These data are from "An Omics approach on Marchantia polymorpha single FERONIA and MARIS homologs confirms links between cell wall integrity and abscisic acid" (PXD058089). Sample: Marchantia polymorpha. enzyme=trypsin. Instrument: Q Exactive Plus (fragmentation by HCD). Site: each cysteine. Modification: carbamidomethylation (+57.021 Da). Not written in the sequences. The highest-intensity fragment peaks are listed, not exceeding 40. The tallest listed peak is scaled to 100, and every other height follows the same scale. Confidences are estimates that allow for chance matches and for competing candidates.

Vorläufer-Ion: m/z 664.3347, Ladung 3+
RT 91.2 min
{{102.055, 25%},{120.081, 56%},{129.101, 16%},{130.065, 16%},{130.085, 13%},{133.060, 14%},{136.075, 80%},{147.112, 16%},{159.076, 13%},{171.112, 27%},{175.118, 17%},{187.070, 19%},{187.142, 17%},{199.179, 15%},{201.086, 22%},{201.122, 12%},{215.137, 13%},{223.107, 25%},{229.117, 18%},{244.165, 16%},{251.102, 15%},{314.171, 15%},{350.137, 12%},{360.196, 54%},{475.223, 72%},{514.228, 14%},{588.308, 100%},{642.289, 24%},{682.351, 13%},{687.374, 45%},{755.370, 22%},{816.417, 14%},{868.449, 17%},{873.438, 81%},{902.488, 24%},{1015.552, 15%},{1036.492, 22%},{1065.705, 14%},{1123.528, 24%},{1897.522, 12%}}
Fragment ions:
m/z 175.118: y1
m/z 360.196: y3
m/z 475.223: y4
m/z 588.308: y5
m/z 687.374: y6
m/z 816.417: y7
m/z 873.438: y8
m/z 1036.492: y9
m/z 1123.528: y10
m/z 171.112: b2
m/z 642.289: b7
m/z 755.370: b8
m/z 868.449: b9
m/z 159.076: internal-GE-CO
m/z 187.070: internal-GE
m/z 201.122: internal-LS
m/z 223.107: internal-SY-CO
m/z 229.117: internal-EV
m/z 251.102: internal-SY
m/z 514.228: internal-PDMGL
m/z 102.055: immonium E
m/z 136.075: immonium Y
Assignment: LGAPDMGLLSYGEVLDQGR
Confidence in the match: very high, 99%
Formula: C86H139N23O29S | Calculated monoisotopic mass: 1989.9830 Da | Bond coverage: 12 of 18 | Precursor neutral mass: 1989.982 Da | Residues whose order the peaks leave open: L1-G2, A3-G7, Q17-G18